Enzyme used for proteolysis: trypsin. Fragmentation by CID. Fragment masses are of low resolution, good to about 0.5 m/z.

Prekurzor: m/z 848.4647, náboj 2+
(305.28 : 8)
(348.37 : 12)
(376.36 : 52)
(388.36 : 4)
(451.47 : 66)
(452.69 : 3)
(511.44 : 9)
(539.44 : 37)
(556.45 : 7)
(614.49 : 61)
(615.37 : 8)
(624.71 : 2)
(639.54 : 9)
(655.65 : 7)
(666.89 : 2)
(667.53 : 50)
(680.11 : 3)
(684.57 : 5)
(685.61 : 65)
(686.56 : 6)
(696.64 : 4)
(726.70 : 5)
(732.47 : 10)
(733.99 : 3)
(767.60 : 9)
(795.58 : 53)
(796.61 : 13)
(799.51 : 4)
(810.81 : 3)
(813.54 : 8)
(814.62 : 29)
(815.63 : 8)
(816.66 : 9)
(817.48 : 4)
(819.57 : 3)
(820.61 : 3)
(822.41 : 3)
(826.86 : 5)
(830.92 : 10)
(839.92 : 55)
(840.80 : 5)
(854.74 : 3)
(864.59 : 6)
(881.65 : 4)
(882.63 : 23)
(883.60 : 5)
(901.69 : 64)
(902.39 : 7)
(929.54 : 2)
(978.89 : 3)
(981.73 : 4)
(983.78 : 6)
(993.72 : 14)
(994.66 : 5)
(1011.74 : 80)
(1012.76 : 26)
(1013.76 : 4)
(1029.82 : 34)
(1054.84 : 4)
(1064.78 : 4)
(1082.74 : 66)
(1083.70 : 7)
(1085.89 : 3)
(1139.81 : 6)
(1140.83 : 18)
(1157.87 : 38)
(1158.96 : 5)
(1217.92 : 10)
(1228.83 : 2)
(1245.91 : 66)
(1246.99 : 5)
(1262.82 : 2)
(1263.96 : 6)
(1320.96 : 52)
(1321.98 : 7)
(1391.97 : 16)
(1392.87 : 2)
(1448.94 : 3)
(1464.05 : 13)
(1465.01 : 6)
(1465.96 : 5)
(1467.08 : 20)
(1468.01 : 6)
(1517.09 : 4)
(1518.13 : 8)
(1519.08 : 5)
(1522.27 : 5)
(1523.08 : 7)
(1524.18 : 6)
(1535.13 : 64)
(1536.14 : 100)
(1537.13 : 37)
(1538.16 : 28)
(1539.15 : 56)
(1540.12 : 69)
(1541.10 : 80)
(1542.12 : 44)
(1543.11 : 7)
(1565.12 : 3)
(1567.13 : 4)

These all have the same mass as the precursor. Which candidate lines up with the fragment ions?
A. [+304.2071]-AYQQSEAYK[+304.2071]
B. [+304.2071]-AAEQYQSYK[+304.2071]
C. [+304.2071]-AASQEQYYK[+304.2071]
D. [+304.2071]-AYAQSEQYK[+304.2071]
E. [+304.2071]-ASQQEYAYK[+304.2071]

The peptide is [+304.2071]-AYQQSEAYK[+304.2071] (A). b and y ions matched in the spectrum: 16 for A, 6 for B, 6 for C, 8 for D and 8 for E.

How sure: 0.99
Peak identities:
a_1	348.37
b_1	376.36
y_1	451.47
a_2	511.44
b_2	539.44
y_2	614.49
y_2+i	615.37
a_3	639.54
b_3	667.53
y_3	685.61
y_3+i	686.56
a_4	767.60
b_4	795.58
b_4+i	796.61
y_4	814.62
y_4+i	815.63
precursor-H2O^2	839.92
b_5-H2O	864.59
b_5	882.63
y_5	901.69
b_6-H2O	993.72
b_6	1011.74
b_6+i	1012.76
y_6	1029.82
b_7-H2O	1064.78
b_7	1082.74
b_7+i	1083.70
y_7-H2O	1139.81
y_7-NH3	1140.83
y_7	1157.87
y_7+i	1158.96
b_8-NH3	1228.83
b_8	1245.91
b_8+i	1246.99
y_8	1320.96
y_8+i	1321.98